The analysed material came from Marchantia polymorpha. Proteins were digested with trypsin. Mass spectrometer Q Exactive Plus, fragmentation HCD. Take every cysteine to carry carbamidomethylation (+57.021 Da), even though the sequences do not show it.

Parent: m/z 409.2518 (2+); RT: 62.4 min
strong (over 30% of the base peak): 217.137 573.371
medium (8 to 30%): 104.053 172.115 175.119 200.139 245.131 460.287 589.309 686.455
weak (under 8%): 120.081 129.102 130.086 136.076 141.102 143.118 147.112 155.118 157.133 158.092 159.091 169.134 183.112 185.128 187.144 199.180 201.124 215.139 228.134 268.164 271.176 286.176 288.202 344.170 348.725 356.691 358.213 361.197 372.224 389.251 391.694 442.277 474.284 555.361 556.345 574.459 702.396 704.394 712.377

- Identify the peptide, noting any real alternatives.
  1) MILATLR (confidence 0.99)

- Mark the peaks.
  immonium M at 104.053 | int LA-CO at 157.133 | y1-NH3 at 158.092 | y1 at 175.119 | int LA at 185.128 | int TL-CO at 187.144 | int TL at 215.139 | a2 at 217.137 | b2 at 245.131 | int LAT-H2O at 268.164 | y2-NH3 at 271.176 | int LAT at 286.176 | y2 at 288.202 | b3 at 358.213 | y3-NH3 at 372.224 | y3 at 389.251 | y4-H2O at 442.277 | y4 at 460.287 | y5-H2O at 555.361 | y5-NH3 at 556.345 | y5 at 573.371 | y6 at 686.455

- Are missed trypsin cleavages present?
  The peptide contains none.

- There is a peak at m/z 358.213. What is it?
  Ion: b3. m/z: 358.213. Corresponds to the first 3 residues (MIL), charge 1+.